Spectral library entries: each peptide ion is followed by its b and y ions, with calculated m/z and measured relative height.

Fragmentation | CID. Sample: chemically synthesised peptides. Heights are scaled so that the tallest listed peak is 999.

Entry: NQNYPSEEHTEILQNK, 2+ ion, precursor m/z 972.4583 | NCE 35
357.152 99 b3+
389.214 68 y3+
502.298 183 y4+
520.215 305 b4+
556.291 16 y9++
600.749 23 b10++
615.382 98 y5+
617.268 32 b5+
620.812 4 y10++
664.328 10 y11++
665.271 12 b11++
704.300 43 b6+
712.854 106 y12++
721.813 17 b12++
744.425 119 y6+
778.355 24 b13++
794.386 140 y13++
833.342 34 b7+
845.473 207 y7+
851.408 223 y14++
899.406 19 b15++
915.437 50 y15++
962.385 18 b8+
982.532 55 y8+
1099.444 79 b9+
1111.574 171 y9+
1200.492 65 b10+
1240.617 54 y10+
1327.649 48 y11+
1329.534 130 b11+
1424.702 999 y12+
1442.618 145 b12+
1555.702 119 b13+
1587.765 115 y13+
1683.761 70 b14+
1701.808 24 y14+

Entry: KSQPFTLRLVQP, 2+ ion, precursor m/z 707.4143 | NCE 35
216.134 14 b2+
244.129 14 y2+
343.198 4 y3+
344.193 29 b3+
345.184 5 b6++
363.237 6 y6++
401.727 5 b7++
441.246 10 b4+
456.282 13 y4+
487.295 6 y8++
535.821 31 y9++
536.319 25 b9++
585.853 74 b10++
588.314 19 b5+
612.383 47 y5+
649.883 999 b11++
689.362 193 b6+
725.467 29 y6+
802.446 18 b7+
826.515 51 y7+
958.547 29 b8+
973.583 36 y8+
1070.636 396 y9+
1071.631 214 b9+
1170.699 199 b10+
1198.694 37 y10+
1285.726 110 y11+
1298.758 21 b11+

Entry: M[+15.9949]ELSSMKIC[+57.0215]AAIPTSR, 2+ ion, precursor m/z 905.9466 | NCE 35
262.151 8 y2+
277.085 17 b2+
363.199 24 y3+
390.169 96 b3+
438.224 11 y8++
460.251 999 y4+
477.201 33 b4+
564.233 25 b5+
573.336 274 y5+
584.264 25 b10++
624.334 16 y11++
644.373 170 y6+
667.850 83 y12++
676.325 11 b12++
695.274 63 b6+
711.366 101 y13++
715.410 187 y7+
767.908 377 y14++
775.375 31 b14++
823.369 75 b7+
832.429 153 y15++
875.440 898 y8+
936.453 177 b8+
988.524 631 y9+
1096.484 100 b9+
1116.619 327 y10+
1167.521 68 b10+
1238.558 138 b11+
1247.660 172 y11+
1334.692 174 y12+
1351.642 630 b12+
1421.724 188 y13+
1448.695 4 b13+
1534.808 23 y14+
1549.742 12 b14+
1636.774 23 b15+
1663.851 15 y15+

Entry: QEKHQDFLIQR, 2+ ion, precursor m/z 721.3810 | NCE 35
258.108 40 b2+
303.178 132 y2+
383.678 1 b6++
386.203 62 b3+
396.224 8 y6++
416.262 251 y3+
457.212 5 b7++
460.253 10 y7++
513.754 7 b8++
523.262 14 b4+
528.783 990 y8++
529.346 990 y4+
570.296 3 b9++
592.830 343 y9++
634.325 115 b10++
651.321 46 b5+
657.352 903 y10++
676.414 939 y5+
766.348 250 b6+
791.441 243 y6+
913.416 19 b7+
919.500 398 y7+
1026.500 28 b8+
1056.558 999 y8+
1139.584 15 b9+
1184.653 86 y9+
1267.643 23 b10+
1313.696 17 y10+

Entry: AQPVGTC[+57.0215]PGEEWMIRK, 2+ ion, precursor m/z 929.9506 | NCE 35
297.156 2 b3+
303.214 5 y2+
396.224 14 b4+
416.298 4 y3+
453.246 10 b5+
547.338 8 y4+
554.293 13 b6+
573.292 18 y9++
653.308 17 y10++
714.324 43 b7+
732.342 23 y12++
733.418 16 y5+
781.876 14 y13++
811.377 17 b8+
830.403 999 y14++
856.898 44 b15++
862.460 16 y6+
868.398 31 b9+
894.432 59 y15++
991.503 6 y7+
997.441 13 b10+
1048.524 17 y8+
1126.483 15 b11+
1145.577 58 y9+
1305.608 21 y10+
1312.563 15 b12+
1406.656 7 y11+
1443.603 3 b13+
1463.677 33 y12+
1556.687 4 b14+
1562.745 2 y13+
1659.798 18 y14+
1712.788 10 b15+

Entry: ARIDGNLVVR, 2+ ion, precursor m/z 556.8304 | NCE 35
175.119 189 y1+
228.146 140 b2+
257.143 68 b5++
274.187 64 y2+
314.164 7 b6++
329.206 9 y6++
341.230 34 b3+
370.706 31 b7++
373.256 55 y3+
420.240 16 b8++
456.257 848 b4+
486.340 52 y4+
521.312 51 y9++
600.383 47 y5+
627.321 66 b6+
657.404 999 y6+
740.405 216 b7+
772.431 282 y7+
839.473 282 b8+
885.515 327 y8+
938.542 291 b9+

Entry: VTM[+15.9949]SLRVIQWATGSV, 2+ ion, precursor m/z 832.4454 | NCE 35
262.140 15 y3+
348.159 4 b3+
363.187 185 y4+
402.226 2 b7++
434.225 211 y5+
435.191 31 b4+
522.797 10 b9++
548.275 22 b5+
615.354 18 y11++
615.837 68 b10++
620.304 489 y6+
651.355 299 b11++
701.879 611 b12++
704.376 94 b6+
730.390 313 b13++
732.387 37 y13++
748.362 449 y7+
773.906 999 b14++
782.911 68 y14++
803.444 158 b7+
861.446 71 y8+
916.528 833 b8+
960.515 33 y9+
1044.587 988 b9+
1116.616 84 y10+
1229.700 13 y11+
1230.666 719 b10+
1301.703 740 b11+
1316.732 20 y12+
1402.751 102 b12+
1459.773 20 b13+
1463.767 5 y13+
1546.805 2 b14+